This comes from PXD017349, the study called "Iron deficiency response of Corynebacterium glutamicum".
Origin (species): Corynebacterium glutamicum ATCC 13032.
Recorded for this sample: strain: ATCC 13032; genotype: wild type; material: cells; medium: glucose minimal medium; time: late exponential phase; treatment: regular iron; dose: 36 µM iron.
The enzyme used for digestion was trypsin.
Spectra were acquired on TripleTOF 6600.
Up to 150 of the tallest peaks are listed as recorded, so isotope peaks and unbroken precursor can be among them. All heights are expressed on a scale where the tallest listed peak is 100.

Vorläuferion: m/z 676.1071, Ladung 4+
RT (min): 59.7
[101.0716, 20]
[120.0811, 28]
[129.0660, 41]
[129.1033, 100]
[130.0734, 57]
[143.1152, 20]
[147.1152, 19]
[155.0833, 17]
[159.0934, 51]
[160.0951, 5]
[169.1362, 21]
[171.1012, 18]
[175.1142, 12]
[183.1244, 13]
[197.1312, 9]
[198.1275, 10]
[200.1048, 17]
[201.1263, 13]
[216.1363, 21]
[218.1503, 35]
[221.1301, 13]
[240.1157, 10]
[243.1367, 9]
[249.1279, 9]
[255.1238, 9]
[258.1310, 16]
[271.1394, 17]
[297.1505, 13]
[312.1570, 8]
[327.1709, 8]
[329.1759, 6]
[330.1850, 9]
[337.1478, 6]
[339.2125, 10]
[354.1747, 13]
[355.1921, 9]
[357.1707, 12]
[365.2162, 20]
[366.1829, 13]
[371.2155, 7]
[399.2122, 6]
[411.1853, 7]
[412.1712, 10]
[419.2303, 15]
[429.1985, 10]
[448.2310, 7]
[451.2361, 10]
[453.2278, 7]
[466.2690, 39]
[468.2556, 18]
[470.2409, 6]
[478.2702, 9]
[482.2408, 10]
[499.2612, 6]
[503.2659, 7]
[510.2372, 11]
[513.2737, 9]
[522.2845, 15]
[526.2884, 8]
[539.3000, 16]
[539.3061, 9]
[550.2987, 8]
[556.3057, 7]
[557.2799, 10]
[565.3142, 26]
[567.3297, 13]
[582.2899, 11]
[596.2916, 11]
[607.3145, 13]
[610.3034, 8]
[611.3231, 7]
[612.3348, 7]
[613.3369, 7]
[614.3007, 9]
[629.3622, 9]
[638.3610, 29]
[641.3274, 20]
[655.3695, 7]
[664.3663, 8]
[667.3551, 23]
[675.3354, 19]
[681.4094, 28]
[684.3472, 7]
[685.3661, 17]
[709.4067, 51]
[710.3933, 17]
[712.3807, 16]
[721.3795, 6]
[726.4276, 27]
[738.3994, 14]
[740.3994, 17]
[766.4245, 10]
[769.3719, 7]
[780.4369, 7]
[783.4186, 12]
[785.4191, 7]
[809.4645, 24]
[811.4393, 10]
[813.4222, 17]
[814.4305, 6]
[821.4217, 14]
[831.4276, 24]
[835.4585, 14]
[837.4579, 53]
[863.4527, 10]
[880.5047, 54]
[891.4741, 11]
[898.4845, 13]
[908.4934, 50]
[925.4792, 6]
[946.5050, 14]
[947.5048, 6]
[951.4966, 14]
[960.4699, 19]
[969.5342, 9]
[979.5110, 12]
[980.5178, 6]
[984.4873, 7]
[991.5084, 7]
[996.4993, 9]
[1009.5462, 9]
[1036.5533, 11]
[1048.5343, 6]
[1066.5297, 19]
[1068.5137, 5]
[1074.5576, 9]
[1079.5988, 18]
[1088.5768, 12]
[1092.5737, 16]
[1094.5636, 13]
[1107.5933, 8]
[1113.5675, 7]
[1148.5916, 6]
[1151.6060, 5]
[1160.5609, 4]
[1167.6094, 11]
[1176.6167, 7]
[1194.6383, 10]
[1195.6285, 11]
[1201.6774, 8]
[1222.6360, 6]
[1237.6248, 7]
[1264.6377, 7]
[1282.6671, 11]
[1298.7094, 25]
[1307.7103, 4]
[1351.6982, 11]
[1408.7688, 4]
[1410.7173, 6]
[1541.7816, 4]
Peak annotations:
101.0716 → a2
120.0811 → imm F
129.0660 → b2
129.1033 → y1-H2O
147.1152 → y1
159.0934 → imm W
160.0951 → imm W isotope
200.1048 → b3
201.1263 → y2-NH3
218.1503 → y2
271.1394 → internal AAQ
297.1505 → b4
312.1570 → internal PVD
365.2162 → y3
419.2303 → b9++
466.2690 → y4
468.2556 → internal PVDR
567.3297 → internal PVDRV
638.3610 → internal PVDRVA
667.3551 → b7
766.4245 → b8
809.4645 → a9
835.4585 → y8
837.4579 → b9
880.5047 → a10
891.4741 → b10-NH3
908.4934 → b10
925.4792 → b18-NH3++
946.5050 → y9-NH3
947.5048 → y9-NH3 isotope
1036.5533 → b11
1074.5576 → y10-H2O
1079.5988 → a12
1092.5737 → y10
1107.5933 → b12
1194.6383 → y22-NH3++
1307.7103 → y12
1408.7688 → y13
Suggested sequence: AGAPVDRVAAQAWTSKEQGNVVTFAK 0.99
Formula: C119H189N35O37
Calculated monoisotopic mass: 2700.3984 Da
Precursor error: +0.3 ppm
From protein: Predicted membrane components of an uncharacterized iron-regulated ABC-type transporter SufB (Cgl1563, Q8NQ76)
Residues: 88-113
Species: Corynebacterium glutamicum
Observed mass: 2700.399 Da
Probable co-eluting peptide: GILTTATAPLKEGVTAEQAR, charge 3, m/z 676.37; its peaks: y8 831.4276, y9 960.4699, y10 1088.5768, y12 1298.7094